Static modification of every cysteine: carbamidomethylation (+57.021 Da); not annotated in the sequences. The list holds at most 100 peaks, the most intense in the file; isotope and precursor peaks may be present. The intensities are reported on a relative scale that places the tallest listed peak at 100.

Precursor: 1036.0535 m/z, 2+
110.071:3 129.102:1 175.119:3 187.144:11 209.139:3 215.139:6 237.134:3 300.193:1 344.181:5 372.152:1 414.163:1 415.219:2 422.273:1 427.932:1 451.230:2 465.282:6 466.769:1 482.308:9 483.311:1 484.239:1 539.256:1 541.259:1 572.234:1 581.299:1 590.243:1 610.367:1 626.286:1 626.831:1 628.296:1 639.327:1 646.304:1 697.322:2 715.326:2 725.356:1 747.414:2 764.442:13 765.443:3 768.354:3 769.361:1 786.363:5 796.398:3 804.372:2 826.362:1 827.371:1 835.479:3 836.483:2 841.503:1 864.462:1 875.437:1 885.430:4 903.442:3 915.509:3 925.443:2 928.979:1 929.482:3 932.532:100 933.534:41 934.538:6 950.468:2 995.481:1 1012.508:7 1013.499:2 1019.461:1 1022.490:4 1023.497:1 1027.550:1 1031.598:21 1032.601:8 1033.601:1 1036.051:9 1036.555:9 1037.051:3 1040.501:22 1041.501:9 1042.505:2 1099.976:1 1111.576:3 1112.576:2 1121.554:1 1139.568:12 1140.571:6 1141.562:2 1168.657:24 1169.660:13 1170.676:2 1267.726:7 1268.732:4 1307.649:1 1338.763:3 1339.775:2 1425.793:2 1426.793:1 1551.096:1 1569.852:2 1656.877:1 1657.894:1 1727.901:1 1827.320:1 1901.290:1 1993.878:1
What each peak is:
175.119	y1
482.308	y4
610.367	y6
764.442	y8
835.479	y9
932.532	y10
1031.598	y11
1168.657	y12
1267.726	y13
1338.763	y14
1425.793	y15
1569.852	y17
1656.877	y18
864.462	y19 2+
928.979	y20 2+
215.139	b2
344.181	b3
415.219	b4
646.304	b7
804.372	b9
903.442	b10
1040.501	b11
1139.568	b12
1307.649	b14
465.282	y4-NH3
747.414	y8-NH3
915.509	y10-NH3
484.239	b5-H2O
541.259	b6-H2O
628.296	b7-H2O
715.326	b8-H2O
786.363	b9-H2O
885.430	b10-H2O
1022.490	b11-H2O
1121.554	b12-H2O
187.144	a2
1012.508	a11
1111.576	a12
1036.051	prec 2+
209.139	internal VH-CO
237.134	internal VH
451.230	internal PAPGGA
110.071	imm. H
483.311	y4 13C
765.443	y8 13C
836.483	y9 13C
933.534	y10 13C
934.538	y10 13C2
1023.497	b11-H2O 13C
1032.601	y11 13C
1033.601	y11 13C2
1036.555	prec 2+ 13C
1037.051	prec 2+ 13C2
1041.501	b11 13C
1042.505	b11 13C2
1112.576	a12 13C
1140.571	b12 13C
1169.660	y12 13C
1268.732	y13 13C
1339.775	y14 13C
1426.793	y15 13C
1657.894	y18 13C
Sequence: TIEASGSSAVHVPAPGGAPPIR
Confidence: very high
Formula: C90H147N27O29; Calculated mass: 2070.0858 Da; Precursor mass error: +3.2 ppm; Bonds covered: 15 of 21; Protein: Basement membrane-specific heparan sulfate proteoglycan core protein (HSPG2, P98160); Neutral mass: 2070.092 Da; Order taken from the database: T1-I2, G6-S7, P15-G16, G17-A18, P19-I21

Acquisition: The biological material was derived from Homo sapiens. Conditions of this sample: clinical group: histologically normal; time: adult; material: lung; extract: basic reversed-phase peptide fractionation; method: basic reversed-phase fractionation, LTQ Orbitrap Velos; fraction: 10. Fragmentation was carried out by HCD.